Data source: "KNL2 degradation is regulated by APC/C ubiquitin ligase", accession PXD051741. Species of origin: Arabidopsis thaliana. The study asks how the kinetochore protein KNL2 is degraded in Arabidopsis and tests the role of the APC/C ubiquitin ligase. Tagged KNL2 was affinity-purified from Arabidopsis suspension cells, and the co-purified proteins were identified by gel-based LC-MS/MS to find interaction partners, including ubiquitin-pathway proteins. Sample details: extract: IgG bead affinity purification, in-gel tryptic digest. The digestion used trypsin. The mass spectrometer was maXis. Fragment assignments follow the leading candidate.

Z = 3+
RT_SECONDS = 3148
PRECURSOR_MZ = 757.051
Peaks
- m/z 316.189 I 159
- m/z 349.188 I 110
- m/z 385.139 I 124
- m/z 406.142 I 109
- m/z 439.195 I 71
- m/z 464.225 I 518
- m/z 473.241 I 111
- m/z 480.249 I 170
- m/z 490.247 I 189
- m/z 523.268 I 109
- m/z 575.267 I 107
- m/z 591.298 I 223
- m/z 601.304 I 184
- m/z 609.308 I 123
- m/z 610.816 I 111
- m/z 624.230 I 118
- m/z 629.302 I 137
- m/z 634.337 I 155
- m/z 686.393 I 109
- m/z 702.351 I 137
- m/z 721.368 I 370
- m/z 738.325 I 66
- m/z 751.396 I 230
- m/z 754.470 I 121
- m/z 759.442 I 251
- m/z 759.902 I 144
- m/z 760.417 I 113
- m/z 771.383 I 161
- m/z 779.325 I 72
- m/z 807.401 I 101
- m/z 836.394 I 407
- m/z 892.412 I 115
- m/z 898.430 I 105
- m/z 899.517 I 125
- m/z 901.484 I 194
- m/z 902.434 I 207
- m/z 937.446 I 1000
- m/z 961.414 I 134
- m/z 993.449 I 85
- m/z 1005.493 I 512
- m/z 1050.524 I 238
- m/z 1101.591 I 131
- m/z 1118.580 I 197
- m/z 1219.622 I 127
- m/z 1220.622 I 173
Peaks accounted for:
- 316.189: TLT internal
- 464.225: y4
- 601.304: b11-H2O(2+)
- 634.337: y6
- 702.351: b6-H2O
- 721.368: y7
- 836.394: y8
- 892.412: b8
- 937.446: y9
- 1005.493: b9
- 1050.524: y10
- 1118.580: b10
- 1219.622: b11
- 1220.622: b11 iso1
Sequence: IYADKEN(deam)GIITLTDSGIGMTR
Chance of being right: 0.80
Neutral mass: 2268.131 Da